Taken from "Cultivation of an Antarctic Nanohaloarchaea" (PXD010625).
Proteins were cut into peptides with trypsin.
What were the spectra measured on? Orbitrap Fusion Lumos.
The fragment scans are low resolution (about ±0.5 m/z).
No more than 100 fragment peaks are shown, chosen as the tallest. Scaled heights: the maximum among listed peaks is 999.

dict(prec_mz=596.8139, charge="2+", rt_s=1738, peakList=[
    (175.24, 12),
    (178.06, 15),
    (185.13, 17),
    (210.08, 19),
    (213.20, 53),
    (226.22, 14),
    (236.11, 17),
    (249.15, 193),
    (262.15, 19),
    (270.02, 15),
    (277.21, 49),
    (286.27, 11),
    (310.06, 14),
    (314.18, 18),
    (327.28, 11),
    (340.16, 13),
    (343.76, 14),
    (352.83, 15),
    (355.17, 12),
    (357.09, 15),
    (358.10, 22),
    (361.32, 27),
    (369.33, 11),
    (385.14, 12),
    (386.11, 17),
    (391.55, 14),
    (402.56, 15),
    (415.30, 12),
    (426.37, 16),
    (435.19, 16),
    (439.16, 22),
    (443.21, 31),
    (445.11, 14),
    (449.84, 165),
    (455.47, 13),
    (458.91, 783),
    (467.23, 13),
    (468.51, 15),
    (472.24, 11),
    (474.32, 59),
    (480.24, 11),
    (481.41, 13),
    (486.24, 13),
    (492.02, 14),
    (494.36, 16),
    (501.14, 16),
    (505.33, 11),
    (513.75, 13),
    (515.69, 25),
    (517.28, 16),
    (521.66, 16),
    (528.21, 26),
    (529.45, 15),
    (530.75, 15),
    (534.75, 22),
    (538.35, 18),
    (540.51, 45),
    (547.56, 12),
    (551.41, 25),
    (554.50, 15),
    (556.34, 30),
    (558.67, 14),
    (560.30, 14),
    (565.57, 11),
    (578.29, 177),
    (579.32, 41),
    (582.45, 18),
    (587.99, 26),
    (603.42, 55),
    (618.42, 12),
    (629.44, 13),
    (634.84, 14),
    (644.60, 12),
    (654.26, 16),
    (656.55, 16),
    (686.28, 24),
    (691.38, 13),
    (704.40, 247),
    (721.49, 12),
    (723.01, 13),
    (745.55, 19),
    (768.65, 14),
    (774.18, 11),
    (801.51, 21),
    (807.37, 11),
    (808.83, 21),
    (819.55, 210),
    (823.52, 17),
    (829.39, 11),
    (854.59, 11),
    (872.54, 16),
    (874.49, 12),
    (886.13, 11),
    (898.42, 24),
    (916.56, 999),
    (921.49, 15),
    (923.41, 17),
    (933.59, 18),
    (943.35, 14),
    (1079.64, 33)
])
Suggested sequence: LYPDTEIVSR (0.99)
PTMs: none
Calculated mass: 1191.6136 Da
Explained intensity: 65%
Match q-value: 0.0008
Annotated peaks: 361.32 y3, 474.32 y4, 603.42 y5, 704.40 y6, 819.55 y7, 916.56 y8, 458.91 y8++, 1079.64 y9, 540.51 y9++, 277.21 b2, 801.51 y7-H2O, 449.84 y8-H2O++, 249.15 a2, 587.99 p-H2O++